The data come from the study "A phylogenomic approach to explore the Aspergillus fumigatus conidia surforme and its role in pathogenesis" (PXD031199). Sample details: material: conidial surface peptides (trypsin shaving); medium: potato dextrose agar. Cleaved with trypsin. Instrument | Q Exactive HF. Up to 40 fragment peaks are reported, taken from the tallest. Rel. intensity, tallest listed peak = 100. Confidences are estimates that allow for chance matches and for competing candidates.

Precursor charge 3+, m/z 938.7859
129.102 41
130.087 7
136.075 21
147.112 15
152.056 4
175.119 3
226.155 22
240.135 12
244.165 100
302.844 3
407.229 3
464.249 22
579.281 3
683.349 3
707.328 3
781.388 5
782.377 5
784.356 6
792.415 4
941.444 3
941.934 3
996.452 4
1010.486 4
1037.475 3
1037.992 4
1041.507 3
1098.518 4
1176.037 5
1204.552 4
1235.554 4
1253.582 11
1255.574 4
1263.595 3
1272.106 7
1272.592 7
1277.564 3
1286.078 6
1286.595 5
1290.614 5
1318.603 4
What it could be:
#1 EKPDGRPTEGADGRATQGGQVGADGYPK - fairly confident
Error: +1.1 ppm; Cleavages seen: 9 of 27; Order taken from the database: E1-R6, P7-E9, G10-D12, G13-V21, G22-A23
Fragment annotation:
129.102 41 y1-H2O
130.087 7 y1-NH3
136.075 21 imm. Y
147.112 15 y1
152.056 4 unassigned
175.119 3 unassigned
226.155 22 y2-H2O
240.135 12 b2-H2O
244.165 100 y2
302.844 3 unassigned
407.229 3 y3
464.249 22 y4
579.281 3 y5
683.349 3 b6
707.328 3 y7
781.388 5 y16(2+)
782.377 5 unassigned
784.356 6 unassigned
792.415 4 unassigned
941.444 3 unassigned
941.934 3 unassigned
996.452 4 b20-NH3(2+)
1010.486 4 b9
1037.475 3 unassigned
1037.992 4 unassigned
1041.507 3 unassigned
1098.518 4 unassigned
1176.037 5 b24(2+)
1204.552 4 b25(2+)
1235.554 4 b12-H2O
1253.582 11 b12
1255.574 4 unassigned
1263.595 3 unassigned
1272.106 7 unassigned
1272.592 7 unassigned
1277.564 3 b26-NH3(2+)
1286.078 6 b26(2+)
1286.595 5 unassigned
1290.614 5 unassigned
1318.603 4 unassigned